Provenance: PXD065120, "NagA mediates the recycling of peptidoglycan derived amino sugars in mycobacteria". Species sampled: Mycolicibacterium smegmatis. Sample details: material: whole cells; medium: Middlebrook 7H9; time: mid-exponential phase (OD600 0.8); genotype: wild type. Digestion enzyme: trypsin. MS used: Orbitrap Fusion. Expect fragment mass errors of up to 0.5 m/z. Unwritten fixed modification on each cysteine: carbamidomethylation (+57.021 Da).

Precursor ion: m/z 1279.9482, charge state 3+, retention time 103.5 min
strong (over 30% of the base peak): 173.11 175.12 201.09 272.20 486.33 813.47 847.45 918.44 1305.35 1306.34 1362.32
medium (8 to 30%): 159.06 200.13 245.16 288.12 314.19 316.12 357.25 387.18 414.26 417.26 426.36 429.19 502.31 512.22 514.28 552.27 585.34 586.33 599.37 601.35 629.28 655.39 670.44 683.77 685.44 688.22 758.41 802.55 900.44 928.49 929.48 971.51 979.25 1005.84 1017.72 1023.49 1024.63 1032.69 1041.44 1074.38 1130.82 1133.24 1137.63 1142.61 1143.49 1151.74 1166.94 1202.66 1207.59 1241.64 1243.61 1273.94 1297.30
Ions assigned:
175.12  y1 +R
288.12  y2 +I
655.39  y5 +THE
813.47  y7 +GT
928.49  y8 +D
1041.44  y9 +L
1142.61  y10 +T
1241.64  y11 +V
1305.35  y25^2+
201.09  b2 +SL
629.28  b6
847.45  b8 +FA
918.44  b9 +A
1023.49  y9-H2O
514.28  b5-H2O
758.41  b7-H2O
900.44  b9-H2O
173.11  a2
601.35  a6
417.26  y3 or b4
1273.94  precursor-H2O^3+
Proposed peptide: SLESDPFAAVVIPEDDGDDQGPATAVVTLDGTTHEIR [90%]
Modified residues: none
Theoretical neutral mass: 3836.8228 Da
Mass error: -0.0 ppm
Matched intensity: 39%
Backbone bonds with an ion: 13 of 36
Protein's organism: Mycolicibacterium smegmatis
Neutral mass: 3836.823 Da
Order not shown by the fragments: S1-L2, E3-P6, F7-A8, V10-I12, P13-V26, G31-T32, T33-E35